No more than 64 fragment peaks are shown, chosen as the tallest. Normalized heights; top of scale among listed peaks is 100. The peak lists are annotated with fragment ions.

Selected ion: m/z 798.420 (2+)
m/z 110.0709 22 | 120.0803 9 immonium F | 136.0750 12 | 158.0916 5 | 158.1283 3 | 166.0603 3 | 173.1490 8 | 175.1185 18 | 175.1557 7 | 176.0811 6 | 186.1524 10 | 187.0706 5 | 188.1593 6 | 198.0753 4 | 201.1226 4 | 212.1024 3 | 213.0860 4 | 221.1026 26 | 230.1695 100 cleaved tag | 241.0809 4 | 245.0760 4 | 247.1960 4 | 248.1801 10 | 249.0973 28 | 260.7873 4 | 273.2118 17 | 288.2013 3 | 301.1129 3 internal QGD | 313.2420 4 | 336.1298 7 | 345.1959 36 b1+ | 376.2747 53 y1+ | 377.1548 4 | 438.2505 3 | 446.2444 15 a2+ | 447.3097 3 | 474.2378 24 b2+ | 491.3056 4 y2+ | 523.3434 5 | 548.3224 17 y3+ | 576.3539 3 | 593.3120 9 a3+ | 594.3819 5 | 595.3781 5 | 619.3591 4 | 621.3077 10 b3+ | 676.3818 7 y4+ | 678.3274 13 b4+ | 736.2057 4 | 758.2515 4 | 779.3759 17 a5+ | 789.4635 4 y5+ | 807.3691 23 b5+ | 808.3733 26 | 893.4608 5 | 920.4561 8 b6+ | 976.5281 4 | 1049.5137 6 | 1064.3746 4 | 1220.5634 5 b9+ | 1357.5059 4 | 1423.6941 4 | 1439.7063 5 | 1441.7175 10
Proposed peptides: {"[TMT6plex]-N[Deamidated]EFGEIQGDK[TMT6plex]": 0.99}
Modifications: a TMT 6/10/11-plex tag on the N-terminus, deamidation on N1 and a TMT 6/10/11-plex tag on K10
Monoisotopic mass: 1594.8244 Da
Intensity explained: 52%
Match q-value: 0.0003
From protein: Protein-glutamine gamma-glutamyltransferase 2 (TGM2, P21980)
Location: 318-327
Residues whose order the peaks leave open: none

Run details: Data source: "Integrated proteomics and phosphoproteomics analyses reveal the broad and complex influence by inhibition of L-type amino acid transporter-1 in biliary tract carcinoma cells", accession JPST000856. This one is from Homo sapiens. Experimental condition: strain: HuCCT1; material: biliary tract cancer cells; extract: whole proteome. Digestion protease: trypsin. Spectra were acquired on Q Exactive.